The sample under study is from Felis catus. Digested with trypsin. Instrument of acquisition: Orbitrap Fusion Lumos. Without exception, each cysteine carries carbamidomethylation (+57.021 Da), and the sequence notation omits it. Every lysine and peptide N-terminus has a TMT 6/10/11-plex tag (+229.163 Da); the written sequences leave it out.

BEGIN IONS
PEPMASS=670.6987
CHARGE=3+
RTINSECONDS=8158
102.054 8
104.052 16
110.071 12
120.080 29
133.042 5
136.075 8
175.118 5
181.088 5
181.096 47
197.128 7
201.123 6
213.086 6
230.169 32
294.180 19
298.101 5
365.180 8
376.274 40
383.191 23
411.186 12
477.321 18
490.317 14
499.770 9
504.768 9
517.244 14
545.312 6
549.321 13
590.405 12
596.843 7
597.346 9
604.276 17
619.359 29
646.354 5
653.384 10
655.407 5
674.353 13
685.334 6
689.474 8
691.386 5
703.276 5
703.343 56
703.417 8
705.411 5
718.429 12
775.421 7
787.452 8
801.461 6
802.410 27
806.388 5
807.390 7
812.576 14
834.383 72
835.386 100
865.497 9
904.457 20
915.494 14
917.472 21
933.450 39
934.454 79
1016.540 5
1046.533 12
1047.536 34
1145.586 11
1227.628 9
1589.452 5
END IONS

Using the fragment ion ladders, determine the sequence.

The 3+ precursor at m/z 670.6987 corresponds to a neutral mass of 2009.074 Da.

The y ladder begins at 19.018 (water plus a proton) and is read from the C-terminus:
y1 376.274: +357.256 = K(+229.16)
y2 490.317: +114.043 = N
y3 619.359: +129.042 = E
y4 718.429: +99.070 = V
y5 865.497: +147.068 = F
Subtract the last y ion from the whole peptide (MH+): 1144.58 = an unassigned stretch

Beginning at a proton (1.007), read the b ions from the N-terminus:
b(n) 545.312: +544.305 = a gap that could be E + W, after taking off the terminal +229.16
b(n) 674.353: +129.041 = E
b(n) 802.410: +128.057 = Q
b(n) 915.494: +113.084 = L/I
b(n) 1016.540: +101.046 = T
b(n) 1145.586: +129.046 = E

So far the sequence reads <544.305>EQLTEFVENK, with masses in place of the unread parts. Each L may be isoleucine.

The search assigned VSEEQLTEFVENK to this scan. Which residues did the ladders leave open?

Gap 544.305 -> [+229.1629]-VSE (544.306)
The peptide's calculated mass is 2009.072 Da.

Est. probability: 0.99
Peak assignments:
* 102.054 = imm. E
* 120.080 = imm. F
* 230.169 = intact tag
* 376.274 = y1
* 490.317 = y2
* 545.312 = b3
* 619.359 = y3
* 646.354 = a4
* 674.353 = b4
* 718.429 = y4
* 802.410 = b5
* 865.497 = y5
* 915.494 = b6
* 1016.540 = b7
* 1145.586 = b8